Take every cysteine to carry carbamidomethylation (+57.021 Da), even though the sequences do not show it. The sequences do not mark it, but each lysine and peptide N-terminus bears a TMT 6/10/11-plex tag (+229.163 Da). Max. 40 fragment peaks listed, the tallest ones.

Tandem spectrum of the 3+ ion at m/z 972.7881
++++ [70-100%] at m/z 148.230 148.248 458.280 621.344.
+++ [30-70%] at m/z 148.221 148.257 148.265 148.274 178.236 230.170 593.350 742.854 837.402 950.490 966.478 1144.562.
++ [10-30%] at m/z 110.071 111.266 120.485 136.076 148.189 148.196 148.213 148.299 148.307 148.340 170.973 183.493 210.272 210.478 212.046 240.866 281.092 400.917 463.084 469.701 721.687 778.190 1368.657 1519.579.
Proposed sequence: VEYPTM(+15.99)YSTDPENGHLFNCIQR
Estimated probability: 0.90
Modified residues: oxidation on M6 | Chemical formula: C124[13C]4H191N32[15N]O41S2 | Cleavages seen: 7 of 21 | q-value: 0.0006 | Observed mass: 2915.342 Da | Stretches of unproven order: V1-E2, P4-M6, Y7-D10, P11-N13, G14-H15, F17-R22
Peak identities: 621.344 is b3; 458.280 is b2; 837.402 is y6; 950.490 is y7; 742.854 is y12^2; 593.350 is a3; 1144.562 is y9; 966.478 is b6; 230.170 is intact tag; 136.076 is imm(Y); 1368.657 is b10-CH4SO; 110.071 is imm(H)

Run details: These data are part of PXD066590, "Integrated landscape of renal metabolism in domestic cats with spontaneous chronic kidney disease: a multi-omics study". Species sampled: Felis catus. Experimental condition: material: kidney medulla. Proteins were cut into peptides with trypsin. Which instrument? Orbitrap Fusion Lumos.